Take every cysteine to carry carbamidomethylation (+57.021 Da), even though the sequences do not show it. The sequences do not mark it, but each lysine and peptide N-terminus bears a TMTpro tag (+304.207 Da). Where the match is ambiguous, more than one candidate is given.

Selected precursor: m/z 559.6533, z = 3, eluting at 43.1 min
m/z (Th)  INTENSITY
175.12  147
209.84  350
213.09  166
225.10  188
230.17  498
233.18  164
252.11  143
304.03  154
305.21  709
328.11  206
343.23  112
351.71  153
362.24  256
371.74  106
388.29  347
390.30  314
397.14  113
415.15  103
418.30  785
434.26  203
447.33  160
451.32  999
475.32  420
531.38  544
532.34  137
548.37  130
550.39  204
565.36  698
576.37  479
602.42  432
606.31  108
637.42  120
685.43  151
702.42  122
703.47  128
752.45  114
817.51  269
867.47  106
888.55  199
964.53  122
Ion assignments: {"y1 +K": 451.32, "y2 +V": 550.39, "y3 +S": 637.42, "y4 +D": 752.45, "y5 +D": 867.47, "y6 +P": 964.53, "b1 +G": 362.24, "b2 +L": 475.32, "b3 +T": 576.37, "a2": 447.33, "a3": 548.37, "int PDD": 328.11, "int PDDS": 415.15, "intact tag": 305.21}
Peptide matches:
1) GLTHPDDSVK: confident, 99%
Mods: only the fixed ones | Elemental formula: C61[13C]14H123N15[15N]4O23 | Precursor error: -0.6 ppm | Intensity explained: 38% | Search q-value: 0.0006 | From protein: 26S proteasome non-ATPase regulatory subunit 5 (Psmd5, G3V8G2) | Protein positions: 91-100 | Protein's organism: Rattus norvegicus | Neutral mass: 1675.938 Da | Residues the ladder does not order: none
Likely interfering peptide: ILATGGASHNK [z=3] - b2 531.38, y2 565.36, b3 602.42, y3 702.42, b4 703.47, b6 817.51, b7 888.55

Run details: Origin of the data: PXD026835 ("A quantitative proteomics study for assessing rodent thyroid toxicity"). Biological source: Rattus norvegicus. Protein digestion was performed with trypsin. The fragmentation method was HCD, and the measurements were made on Q Exactive HF.